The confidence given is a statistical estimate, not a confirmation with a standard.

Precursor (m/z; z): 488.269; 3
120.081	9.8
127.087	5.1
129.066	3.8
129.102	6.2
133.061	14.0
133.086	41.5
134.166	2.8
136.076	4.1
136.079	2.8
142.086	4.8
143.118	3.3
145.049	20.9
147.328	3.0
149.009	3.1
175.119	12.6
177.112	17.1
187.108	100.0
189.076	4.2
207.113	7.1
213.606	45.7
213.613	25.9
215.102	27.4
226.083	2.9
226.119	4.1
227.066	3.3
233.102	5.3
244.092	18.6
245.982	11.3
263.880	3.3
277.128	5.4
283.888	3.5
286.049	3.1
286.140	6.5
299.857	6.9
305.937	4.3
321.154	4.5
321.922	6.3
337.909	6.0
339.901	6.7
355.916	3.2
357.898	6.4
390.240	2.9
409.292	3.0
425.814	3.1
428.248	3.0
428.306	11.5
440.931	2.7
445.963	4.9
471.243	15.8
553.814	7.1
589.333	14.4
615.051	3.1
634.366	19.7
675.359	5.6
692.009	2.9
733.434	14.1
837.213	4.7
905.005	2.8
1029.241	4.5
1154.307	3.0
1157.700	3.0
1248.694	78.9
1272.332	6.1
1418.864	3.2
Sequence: DVAAQFFKPQRR (fairly confident, 90%)
Modified residues: none
Molecular formula: C66H103N21O17
Share of listed intensity explained: 37%
Bonds covered: 4 of 11
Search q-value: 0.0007
Taxon: Synechocystis sp.
Observed mass: 1461.785 Da
What each peak is: 175.119 (y1+) | 553.814 (y8++) | 589.333 (y9++) | 1248.694 (y10+) | 215.102 (b2+) | 286.140 (b3+) | 187.108 (a2+) | 120.081 (imm F)

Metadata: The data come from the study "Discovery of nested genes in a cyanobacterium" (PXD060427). The specimen is from Synechocystis sp. PCC 6803. Experimental condition: strain: PCC 6803 wild type; material: cells; genotype: wild type carrying rhamnose-inducible FLAG-tagged protein plasmid; medium: CD medium, high-density cultivation; time: 24 h after rhamnose induction; extract: anti-FLAG co-immunoprecipitation eluate. Enzyme: trypsin. Acquisition instrument: Q Exactive HF. Processing: isotope clusters collapsed and converted to charge 1; other peaks left as measured.